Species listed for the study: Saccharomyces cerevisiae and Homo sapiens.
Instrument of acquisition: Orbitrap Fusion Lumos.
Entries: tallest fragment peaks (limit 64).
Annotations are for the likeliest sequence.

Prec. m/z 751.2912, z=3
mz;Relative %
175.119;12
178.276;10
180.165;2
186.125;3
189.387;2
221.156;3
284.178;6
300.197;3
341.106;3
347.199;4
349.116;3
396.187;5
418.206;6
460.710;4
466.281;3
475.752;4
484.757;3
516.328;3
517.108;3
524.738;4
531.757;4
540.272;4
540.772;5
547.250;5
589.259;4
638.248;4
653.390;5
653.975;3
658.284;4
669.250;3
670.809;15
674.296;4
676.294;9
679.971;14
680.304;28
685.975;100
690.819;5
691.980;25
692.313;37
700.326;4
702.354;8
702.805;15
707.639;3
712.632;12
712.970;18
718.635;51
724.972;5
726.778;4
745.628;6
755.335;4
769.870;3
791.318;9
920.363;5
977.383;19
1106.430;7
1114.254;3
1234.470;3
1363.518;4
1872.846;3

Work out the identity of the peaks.
y1 +R at 175.119; y4 +GGE at 418.206; y5 +E at 547.250; y6 +E at 676.294; y7 +D at 791.318; y8 +E at 920.363; y9 +G at 977.383; y10 +E at 1106.430; y12 +EQ at 1363.518; b3++ +RRK at 221.156; b10++ at 638.248; y6-H2O at 658.284; b5-H3PO4++ at 284.178; b7-H3PO4++ at 396.187; b8-H3PO4++ at 460.710; b9-H3PO4++ at 524.738; b10-H3PO4++ at 589.259; parent-H3PO4+++ at 718.635

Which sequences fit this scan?
RRKGS(+79.97)GS(+79.97)EQEGEDEEGGER, 0.99